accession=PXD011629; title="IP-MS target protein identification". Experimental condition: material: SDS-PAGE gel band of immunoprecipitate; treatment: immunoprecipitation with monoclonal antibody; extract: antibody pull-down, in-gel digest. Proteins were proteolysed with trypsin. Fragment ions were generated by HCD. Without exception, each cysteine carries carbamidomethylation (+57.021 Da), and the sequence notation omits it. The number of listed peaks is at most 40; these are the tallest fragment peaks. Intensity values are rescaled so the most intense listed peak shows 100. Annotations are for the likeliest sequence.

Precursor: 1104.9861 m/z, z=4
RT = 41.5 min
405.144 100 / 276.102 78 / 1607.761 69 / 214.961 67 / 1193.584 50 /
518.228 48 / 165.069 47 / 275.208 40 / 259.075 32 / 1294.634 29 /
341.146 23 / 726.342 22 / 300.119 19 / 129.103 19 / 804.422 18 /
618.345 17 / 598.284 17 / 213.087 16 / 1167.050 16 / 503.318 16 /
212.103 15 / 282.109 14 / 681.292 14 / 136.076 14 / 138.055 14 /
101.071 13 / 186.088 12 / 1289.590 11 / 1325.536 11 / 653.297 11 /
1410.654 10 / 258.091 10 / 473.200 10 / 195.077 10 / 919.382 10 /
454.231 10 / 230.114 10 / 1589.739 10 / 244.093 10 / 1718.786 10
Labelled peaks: y2 +KK (275.208); y4 +LD (503.318); y5 +D (618.345); y6 +W (804.422); y9 +PYE (1193.584); y10 +T (1294.634); y13 +PTD (1607.761); y20++ (1167.050); b2 +M(ox)Q (276.102); b3 +E (405.144); b4 +L (518.228); b5 +Y (681.292); b12 (1325.536); y1-H2O (129.103); y13-H2O (1589.739); y14-NH3 (1718.786); b2-CH4SO (212.103); b2-H2O (258.091); b2-NH3 (259.075); b3-CH4SO (341.146); b4-CH4SO (454.231); a5 (653.297); internal GQ (186.088); internal PD (213.087); internal TQ (230.114); internal DAG (244.093); internal PDS-H2O (282.109); internal PDS (300.119); internal PDSLGQ (598.284); imm(Q) (101.071); imm(Y) (136.076)
Candidates:
* M(ox)QELYGDGKDGDTQTDAGGEPDSLGQQPTDTPYEWDLDKK: 90%
Chemical formula: C186H278N48O75S; Error: +0.4 ppm; Source protein: 17S U2 SnRNP complex component HTATSF1 (HTATSF1, O43719); Protein positions: 18-57; Order not shown by the fragments: M1-Q2, G6-D12, T13-E20, P21-Q27, P28-D30, P32-E34, L37-D38